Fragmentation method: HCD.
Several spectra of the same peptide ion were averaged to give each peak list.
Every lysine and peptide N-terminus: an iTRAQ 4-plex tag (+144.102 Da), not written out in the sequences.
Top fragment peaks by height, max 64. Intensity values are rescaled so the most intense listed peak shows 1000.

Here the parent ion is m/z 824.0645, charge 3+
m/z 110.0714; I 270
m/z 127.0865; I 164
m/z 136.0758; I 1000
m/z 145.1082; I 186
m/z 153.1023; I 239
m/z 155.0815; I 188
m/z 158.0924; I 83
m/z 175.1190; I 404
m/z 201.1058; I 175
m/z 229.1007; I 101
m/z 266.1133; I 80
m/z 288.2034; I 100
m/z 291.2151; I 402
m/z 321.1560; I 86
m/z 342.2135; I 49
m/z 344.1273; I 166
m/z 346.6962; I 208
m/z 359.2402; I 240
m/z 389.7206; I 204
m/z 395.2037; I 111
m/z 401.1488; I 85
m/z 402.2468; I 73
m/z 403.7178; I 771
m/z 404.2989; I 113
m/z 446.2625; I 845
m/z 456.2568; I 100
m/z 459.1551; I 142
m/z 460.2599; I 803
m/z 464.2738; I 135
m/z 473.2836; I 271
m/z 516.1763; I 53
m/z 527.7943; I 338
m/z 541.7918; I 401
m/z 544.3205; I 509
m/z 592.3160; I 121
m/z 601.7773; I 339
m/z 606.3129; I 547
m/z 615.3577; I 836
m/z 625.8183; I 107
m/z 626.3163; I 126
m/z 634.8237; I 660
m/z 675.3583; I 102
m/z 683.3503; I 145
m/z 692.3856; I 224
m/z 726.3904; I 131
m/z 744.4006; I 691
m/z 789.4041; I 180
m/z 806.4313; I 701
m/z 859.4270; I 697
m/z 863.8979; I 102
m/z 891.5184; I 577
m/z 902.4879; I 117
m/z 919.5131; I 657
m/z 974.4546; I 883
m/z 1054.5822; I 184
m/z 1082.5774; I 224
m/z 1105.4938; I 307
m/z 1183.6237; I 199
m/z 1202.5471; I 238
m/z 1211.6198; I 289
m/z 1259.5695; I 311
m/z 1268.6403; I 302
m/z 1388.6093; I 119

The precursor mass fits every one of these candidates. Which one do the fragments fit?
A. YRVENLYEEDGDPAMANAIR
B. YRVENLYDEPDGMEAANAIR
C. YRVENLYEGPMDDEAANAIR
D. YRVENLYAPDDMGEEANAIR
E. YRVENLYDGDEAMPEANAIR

Option C. b and y ions matched: 19 for A, 18 for B, 29 for C, 19 for D and 15 for E.

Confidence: 99%
Ions assigned: int(GP-28) 127.0865, Imm-Y 136.0758, cleaved tag 145.1082, int(GP) 155.0815, y1-17 158.0924, y1 175.1190, int(PM-28) 201.1058, int(PM) 229.1007, y2 288.2034, y3-17 342.2135, int(PMD) 344.1273, b4^2 346.6962, y3 359.2402, b5-17^2 395.2037, int(GPMD) 401.1488, b5^2 403.7178, b2-18 446.2625, y4-17 456.2568, int(PMDD) 459.1551, b6^2 460.2599, b2 464.2738, y4 473.2836, b7^2 541.7918, y5 544.3205, y11^2 601.7773, b8^2 606.3129, y6 615.3577, b9-18^2 625.8183, b9-17^2 626.3163, b9^2 634.8237, b4-17 675.3583, b10^2 683.3503, b4 692.3856, y7-18 726.3904, y7 744.4006, b5-17 789.4041, b5 806.4313, y8 859.4270, b13^2 863.8979, a6 891.5184, b6-17 902.4879, b6 919.5131, y9 974.4546, a7 1054.5822, b7 1082.5774, y10 1105.4938, a8 1183.6237, y11 1202.5471, b8 1211.6198, y12 1259.5695, b9 1268.6403, y13 1388.6093